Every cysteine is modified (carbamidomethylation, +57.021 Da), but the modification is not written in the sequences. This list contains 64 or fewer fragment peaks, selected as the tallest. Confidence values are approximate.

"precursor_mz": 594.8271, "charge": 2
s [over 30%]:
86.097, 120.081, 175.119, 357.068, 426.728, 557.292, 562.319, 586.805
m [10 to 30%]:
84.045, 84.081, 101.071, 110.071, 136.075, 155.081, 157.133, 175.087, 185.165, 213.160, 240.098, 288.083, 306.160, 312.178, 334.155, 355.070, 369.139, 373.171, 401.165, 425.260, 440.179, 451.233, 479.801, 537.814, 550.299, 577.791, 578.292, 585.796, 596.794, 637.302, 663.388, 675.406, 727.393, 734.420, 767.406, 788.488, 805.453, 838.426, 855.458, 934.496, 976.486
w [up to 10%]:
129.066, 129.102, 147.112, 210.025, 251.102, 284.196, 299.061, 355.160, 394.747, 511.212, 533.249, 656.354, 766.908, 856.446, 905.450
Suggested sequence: DN(+0.98)GILLHIHR [very strong, 98%]
Molecular formula: C52H85N17O15
Calculated monoisotopic mass: 1187.6411 Da
Explained intensity: 26%
Precursor neutral mass: 1187.640 Da
Residues whose order the peaks leave open: D1-N2
Interpreted peaks:
immonium L/I 86.097
immonium H 110.071
y1 175.119
GIL internal 284.196
b3 288.083
y2 312.178
a4 373.171
y6++ 394.747
b4 401.165
y3 425.260
y8++ 479.801
y4 562.319
y5 675.406
y6 788.488

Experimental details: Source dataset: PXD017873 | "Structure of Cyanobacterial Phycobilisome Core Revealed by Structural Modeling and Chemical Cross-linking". The sample originates from Synechocystis sp. PCC 6803 substr. GT-S. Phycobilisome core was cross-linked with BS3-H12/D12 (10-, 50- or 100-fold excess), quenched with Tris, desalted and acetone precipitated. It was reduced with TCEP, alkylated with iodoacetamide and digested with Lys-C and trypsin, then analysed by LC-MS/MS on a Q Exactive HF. Experimental condition: treatment: BS3 chemical cross-linking. The digestion used trypsin. MS used: Q Exactive HF.